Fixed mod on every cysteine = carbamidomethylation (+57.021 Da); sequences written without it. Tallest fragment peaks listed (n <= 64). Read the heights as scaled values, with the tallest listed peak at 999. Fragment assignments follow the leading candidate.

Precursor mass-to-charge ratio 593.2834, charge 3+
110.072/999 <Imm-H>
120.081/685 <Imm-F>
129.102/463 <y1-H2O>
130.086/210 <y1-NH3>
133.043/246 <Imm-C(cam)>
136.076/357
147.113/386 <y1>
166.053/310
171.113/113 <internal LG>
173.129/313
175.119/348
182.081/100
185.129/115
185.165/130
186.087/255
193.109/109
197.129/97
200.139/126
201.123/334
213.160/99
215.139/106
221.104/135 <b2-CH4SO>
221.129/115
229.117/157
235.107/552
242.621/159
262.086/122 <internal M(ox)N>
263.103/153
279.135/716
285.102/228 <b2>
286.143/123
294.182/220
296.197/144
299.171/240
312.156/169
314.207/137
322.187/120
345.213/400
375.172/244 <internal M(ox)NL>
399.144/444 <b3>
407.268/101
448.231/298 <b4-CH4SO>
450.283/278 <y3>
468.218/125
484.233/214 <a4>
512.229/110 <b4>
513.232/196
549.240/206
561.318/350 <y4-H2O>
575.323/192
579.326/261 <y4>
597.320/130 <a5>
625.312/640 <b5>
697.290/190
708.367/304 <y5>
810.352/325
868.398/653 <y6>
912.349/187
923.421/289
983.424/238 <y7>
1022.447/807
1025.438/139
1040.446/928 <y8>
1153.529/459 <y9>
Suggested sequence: HM(ox)NLILGDCEEFRK (prob. 99%)
Mods: oxidation on M2 | Molecular formula: C75H120N22O24S2 | Calculated mass: 1776.8287 Da | Precursor mass error: -0.2 ppm | Intensity explained: 50% | Cleavages seen: 11 of 13 | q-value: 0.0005 | From protein: Sm protein B (LOC118273054, A0A2H1VQ91) | Organism: Spodoptera frugiperda | Stretches of unproven order: H1-M2, F12-R13

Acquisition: The study's record names Spodoptera frugiperda and Trichoplusia ni. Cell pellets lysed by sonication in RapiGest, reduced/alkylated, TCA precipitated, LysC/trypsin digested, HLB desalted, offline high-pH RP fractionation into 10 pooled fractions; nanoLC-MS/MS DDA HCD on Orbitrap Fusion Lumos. Recorded for this sample: strain: Sf21; material: cells; extract: tryptic peptides, high pH reversed-phase prefractionated; method: MaxQuant Andromeda peak list, HCD FTMS. Proteins were subjected to digestion with trypsin. The software merged each recognised isotope cluster into one peak at charge 1.